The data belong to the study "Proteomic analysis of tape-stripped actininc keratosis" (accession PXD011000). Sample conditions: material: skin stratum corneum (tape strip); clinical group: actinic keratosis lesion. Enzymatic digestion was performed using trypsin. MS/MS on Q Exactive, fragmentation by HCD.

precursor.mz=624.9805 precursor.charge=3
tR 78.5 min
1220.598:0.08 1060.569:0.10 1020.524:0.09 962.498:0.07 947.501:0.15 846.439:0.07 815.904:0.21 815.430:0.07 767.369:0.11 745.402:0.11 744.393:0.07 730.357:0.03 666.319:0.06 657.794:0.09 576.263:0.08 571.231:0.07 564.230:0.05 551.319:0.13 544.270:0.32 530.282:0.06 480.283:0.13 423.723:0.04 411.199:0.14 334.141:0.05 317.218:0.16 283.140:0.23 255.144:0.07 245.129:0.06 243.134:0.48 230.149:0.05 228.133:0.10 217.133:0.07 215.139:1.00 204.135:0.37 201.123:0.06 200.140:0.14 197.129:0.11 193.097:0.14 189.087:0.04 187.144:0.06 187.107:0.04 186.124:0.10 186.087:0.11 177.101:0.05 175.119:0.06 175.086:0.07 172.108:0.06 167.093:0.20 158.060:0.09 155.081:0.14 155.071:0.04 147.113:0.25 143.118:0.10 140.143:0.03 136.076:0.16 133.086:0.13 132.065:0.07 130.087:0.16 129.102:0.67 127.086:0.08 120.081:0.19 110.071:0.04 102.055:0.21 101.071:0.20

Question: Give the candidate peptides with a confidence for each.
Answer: LEPGQQC[+57.0215]LTTH[+57.0215]AYLGK 90%

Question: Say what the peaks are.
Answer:
y1: 147.113
y2: 204.135
y3: 317.218
y4: 480.283
y5: 551.319
y6: 745.402
y7: 846.439
y7 2+: 423.723
y8: 947.501
y9: 1060.569
y10: 1220.598
y13 2+: 767.369
y14 2+: 815.904
y14 3+: 544.270
b2: 243.134
y1-H2O: 129.102
y1-NH3: 130.087
y2-H2O: 186.124
y2-NH3: 187.107
y11-NH3 2+: 666.319
y12-NH3 2+: 730.357
a2: 215.139
int PG-CO: 127.086
int PG: 155.081
int GQ: 186.087
int PGQ: 283.140
int PGQQ: 411.199
int PGQQC[+57.0215]: 571.231
immonium Q: 101.071
immonium E: 102.055
immonium H: 110.071
immonium Y: 136.076